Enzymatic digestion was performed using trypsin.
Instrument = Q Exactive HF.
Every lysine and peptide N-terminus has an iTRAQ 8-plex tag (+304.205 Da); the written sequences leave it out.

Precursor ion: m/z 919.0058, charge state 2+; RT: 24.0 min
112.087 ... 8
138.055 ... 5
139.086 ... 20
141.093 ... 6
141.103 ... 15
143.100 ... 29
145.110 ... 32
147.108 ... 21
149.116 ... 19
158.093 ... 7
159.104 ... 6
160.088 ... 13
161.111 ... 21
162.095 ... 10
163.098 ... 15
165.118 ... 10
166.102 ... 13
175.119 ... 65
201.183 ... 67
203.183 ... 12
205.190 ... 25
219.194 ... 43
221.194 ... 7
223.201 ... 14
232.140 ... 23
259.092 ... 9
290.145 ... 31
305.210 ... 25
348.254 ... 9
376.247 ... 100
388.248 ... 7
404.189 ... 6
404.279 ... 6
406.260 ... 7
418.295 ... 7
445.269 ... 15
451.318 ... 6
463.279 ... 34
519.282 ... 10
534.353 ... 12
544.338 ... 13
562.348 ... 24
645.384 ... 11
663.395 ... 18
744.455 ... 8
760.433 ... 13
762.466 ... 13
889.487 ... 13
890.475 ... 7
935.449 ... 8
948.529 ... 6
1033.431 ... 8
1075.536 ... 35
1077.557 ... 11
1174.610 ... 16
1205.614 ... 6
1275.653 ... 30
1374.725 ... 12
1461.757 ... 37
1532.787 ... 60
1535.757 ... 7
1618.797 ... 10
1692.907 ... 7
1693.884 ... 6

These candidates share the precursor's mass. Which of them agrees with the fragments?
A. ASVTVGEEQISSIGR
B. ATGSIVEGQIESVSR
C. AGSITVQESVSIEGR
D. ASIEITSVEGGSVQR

Selected: A, ASVTVGEEQISSIGR. The number of matched b and y ions is 18 for A, 3 for B, 4 for C and 5 for D.

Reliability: 0.99
Assignments: b1 at 376.247; y1 at 175.119; y14 at 1461.757; y10 at 1075.536; b2 at 463.279; y12 at 1275.653; tag ion at 305.210; b3 at 562.348; y2 at 232.140; b4 at 663.395; y11 at 1174.610; b2-H2O at 445.269; b3-H2O at 544.338; y7 at 760.433; y8 at 889.487; b5 at 762.466; a3 at 534.353; y13 at 1374.725; b8 at 1077.557; b4-H2O at 645.384; y5 at 519.282; a1 at 348.254; EE internal at 259.092; b5-H2O at 744.455; Imm-R-NH3 at 112.087; y1-NH3 at 158.093; b7 at 948.529; b9 at 1205.614